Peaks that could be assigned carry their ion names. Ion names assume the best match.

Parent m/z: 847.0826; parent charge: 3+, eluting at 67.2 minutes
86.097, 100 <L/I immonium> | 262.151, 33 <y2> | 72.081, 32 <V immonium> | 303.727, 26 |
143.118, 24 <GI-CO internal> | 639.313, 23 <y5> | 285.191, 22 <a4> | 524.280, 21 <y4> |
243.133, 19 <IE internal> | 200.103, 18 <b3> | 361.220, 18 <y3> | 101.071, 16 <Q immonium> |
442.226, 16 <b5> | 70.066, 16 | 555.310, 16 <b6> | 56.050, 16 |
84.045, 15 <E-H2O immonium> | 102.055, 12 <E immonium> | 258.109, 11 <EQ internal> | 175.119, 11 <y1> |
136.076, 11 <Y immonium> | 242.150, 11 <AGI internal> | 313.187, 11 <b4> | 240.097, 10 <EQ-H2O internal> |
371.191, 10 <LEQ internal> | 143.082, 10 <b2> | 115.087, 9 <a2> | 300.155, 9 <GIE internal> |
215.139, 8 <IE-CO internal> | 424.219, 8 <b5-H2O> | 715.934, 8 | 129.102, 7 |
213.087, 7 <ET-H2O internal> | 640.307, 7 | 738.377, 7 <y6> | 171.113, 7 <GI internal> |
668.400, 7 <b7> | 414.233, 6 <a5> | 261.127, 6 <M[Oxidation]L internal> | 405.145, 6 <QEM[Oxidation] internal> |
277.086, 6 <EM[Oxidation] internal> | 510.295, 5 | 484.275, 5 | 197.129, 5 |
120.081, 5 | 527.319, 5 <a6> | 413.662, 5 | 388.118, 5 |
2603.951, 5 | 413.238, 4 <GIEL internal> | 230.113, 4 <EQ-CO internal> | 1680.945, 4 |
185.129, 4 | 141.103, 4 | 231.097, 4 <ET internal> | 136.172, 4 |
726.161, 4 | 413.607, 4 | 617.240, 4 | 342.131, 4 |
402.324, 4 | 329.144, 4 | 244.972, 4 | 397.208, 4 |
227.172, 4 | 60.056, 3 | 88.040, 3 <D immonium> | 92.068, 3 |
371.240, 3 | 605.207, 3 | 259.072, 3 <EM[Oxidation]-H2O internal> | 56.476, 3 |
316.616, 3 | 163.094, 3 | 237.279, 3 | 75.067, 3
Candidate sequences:
* AAGIELIETEQEM[Oxidation]LEQVDYVSR (confidence 99%)
Calculated mass: 2538.2159 Da
Share of listed intensity explained: 75%
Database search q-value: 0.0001
Organism: Fructobacillus tropaeoli
Measured neutral mass: 2538.226 Da

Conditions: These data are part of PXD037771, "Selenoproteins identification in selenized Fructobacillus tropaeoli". The material is from Fructobacillus tropaeoli. The study examines how the lactic acid bacterium Fructobacillus tropaeoli CRL 2034 makes selenoproteins. Cells were grown with 0 or 5 ppm selenium, and their cell-free extracts were separated by size-exclusion chromatography with selenium detection by ICP-MS. The main selenium peak was then digested and analysed by shotgun proteomics. Conditions of this sample: strain: CRL 2034; material: cell-free extract; medium: MRSf; time: 24 h growth; extract: size-exclusion chromatography selenium peak fraction, trypsin digest. Digestion was done with trypsin. For these measurements the instrument was Q Exactive HF and fragmentation was done by HCD.